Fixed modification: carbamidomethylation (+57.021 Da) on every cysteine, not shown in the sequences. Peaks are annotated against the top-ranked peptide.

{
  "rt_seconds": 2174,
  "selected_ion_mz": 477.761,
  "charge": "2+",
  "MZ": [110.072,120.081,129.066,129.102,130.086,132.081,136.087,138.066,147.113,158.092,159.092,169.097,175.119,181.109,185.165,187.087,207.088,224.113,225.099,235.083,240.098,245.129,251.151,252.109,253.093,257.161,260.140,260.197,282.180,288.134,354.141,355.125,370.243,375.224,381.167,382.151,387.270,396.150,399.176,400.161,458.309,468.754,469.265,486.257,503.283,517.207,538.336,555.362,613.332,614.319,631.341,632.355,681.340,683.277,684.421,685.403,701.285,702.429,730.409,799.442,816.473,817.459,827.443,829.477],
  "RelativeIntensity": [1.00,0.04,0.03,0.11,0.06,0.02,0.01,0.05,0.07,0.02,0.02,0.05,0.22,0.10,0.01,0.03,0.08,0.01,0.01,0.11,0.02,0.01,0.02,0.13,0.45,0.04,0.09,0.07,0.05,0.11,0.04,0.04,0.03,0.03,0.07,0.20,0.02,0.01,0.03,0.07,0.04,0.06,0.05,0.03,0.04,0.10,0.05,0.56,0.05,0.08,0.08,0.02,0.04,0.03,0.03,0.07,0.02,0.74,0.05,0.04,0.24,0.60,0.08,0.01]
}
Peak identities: [(110.072, "imm. H"), (120.081, "imm. F"), (158.092, "y1-NH3"), (169.097, "internal-PA"), (175.119, "y1"), (225.099, "a2"), (235.083, "b2-H2O"), (245.129, "internal-FP"), (253.093, "b2"), (257.161, "y2-NH3"), (282.180, "internal-PAL"), (370.243, "y3-NH3"), (382.151, "b3-H2O"), (387.270, "y3"), (400.161, "b3"), (458.309, "y4"), (468.754, "prec-H2O 2+"), (538.336, "y5-NH3"), (555.362, "y5"), (681.340, "b6"), (685.403, "y6-NH3"), (702.429, "y6"), (817.459, "y7")]
Possible peptides:
#1 HN(deam)FPALVR, almost certain
Chemical formula: C44H67N13O11 | Calculated mass: 953.5083 Da | Share of listed intensity explained: 67% | Source protein: Ankyrin repeat and death domain-containing protein 1A (ANKDD1A, Q495B1) | Location: 301-308 | Organism: Homo sapiens | Measured neutral mass: 953.507 Da | Order not shown by the fragments: none

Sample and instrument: Source organism: Homo sapiens. Peptides were produced with trypsin as the protease. How were the ions fragmented? By HCD.